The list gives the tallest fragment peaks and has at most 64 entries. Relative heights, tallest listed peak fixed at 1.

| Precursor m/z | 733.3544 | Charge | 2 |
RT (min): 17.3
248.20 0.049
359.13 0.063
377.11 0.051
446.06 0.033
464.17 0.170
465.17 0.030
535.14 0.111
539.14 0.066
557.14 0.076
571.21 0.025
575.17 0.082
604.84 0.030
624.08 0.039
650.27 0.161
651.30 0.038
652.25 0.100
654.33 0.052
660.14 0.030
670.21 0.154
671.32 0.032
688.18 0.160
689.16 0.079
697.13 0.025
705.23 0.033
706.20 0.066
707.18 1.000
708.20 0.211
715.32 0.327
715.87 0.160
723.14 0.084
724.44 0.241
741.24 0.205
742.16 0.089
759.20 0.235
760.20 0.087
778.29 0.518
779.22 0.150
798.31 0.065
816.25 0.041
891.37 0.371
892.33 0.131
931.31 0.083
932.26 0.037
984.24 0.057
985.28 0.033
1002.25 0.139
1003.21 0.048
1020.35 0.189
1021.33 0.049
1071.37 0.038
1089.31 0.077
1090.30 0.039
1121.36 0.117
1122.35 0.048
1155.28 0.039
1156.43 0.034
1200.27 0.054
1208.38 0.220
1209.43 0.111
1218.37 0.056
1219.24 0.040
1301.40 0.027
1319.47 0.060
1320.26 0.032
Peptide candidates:
1. TGVSTELAGDASETK	0.99
Chemical formula: C59H100N16O27; Calculated mass: 1464.6944 Da; Mass error: -0.1 ppm; Intensity explained: 84%; Bond coverage: 13 of 14; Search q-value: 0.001; Source protein: SufB domain protein (sufB2, Q9HRV5); Protein positions: 240-254; Measured neutral mass: 1464.694 Da; Order taken from the database: T1-G2
Interpreted peaks: 248.20: y2; 359.13: y3-H2O; 377.11: y3; 464.17: y4; 465.17: y4 isotope; 535.14: y5; 557.14: b6-H2O; 575.17: b6; 604.84: y12++; 650.27: y6; 651.30: y6 isotope; 654.33: y13++; 670.21: b7-H2O; 671.32: b7-H2O isotope; 688.18: b7; 707.18: y7; 708.20: y7 isotope; 724.44: p-H2O++; 741.24: b8-H2O; 742.16: b8-H2O isotope; 759.20: b8; 760.20: b8 isotope; 778.29: y8; 779.22: y8 isotope; 798.31: b9-H2O; 816.25: b9; 891.37: y9; 892.33: y9 isotope; 931.31: b10; 932.26: b10 isotope; 984.24: b11-H2O; 985.28: b11-H2O isotope; 1002.25: b11; 1003.21: b11 isotope; 1020.35: y10; 1021.33: y10 isotope; 1071.37: b12-H2O; 1089.31: b12; 1090.30: b12 isotope; 1121.36: y11; 1122.35: y11 isotope; 1200.27: b13-H2O; 1208.38: y12; 1209.43: y12 isotope; 1218.37: b13; 1219.24: b13 isotope; 1301.40: b14-H2O; 1319.47: b14

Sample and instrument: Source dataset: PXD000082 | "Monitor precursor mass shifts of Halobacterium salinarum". The study's record names Halobacterium salinarum and Homo sapiens. Recorded for this sample: strain: NRC-1; material: gas vesicle-depleted cell lysate; medium: complex Halobacterium medium with trace metals (CM+). The digest was prepared with trypsin. Acquisition details: instrument LTQ Orbitrap, fragmentation CID. Low-resolution MS/MS; allow 0.5 m/z on fragment masses.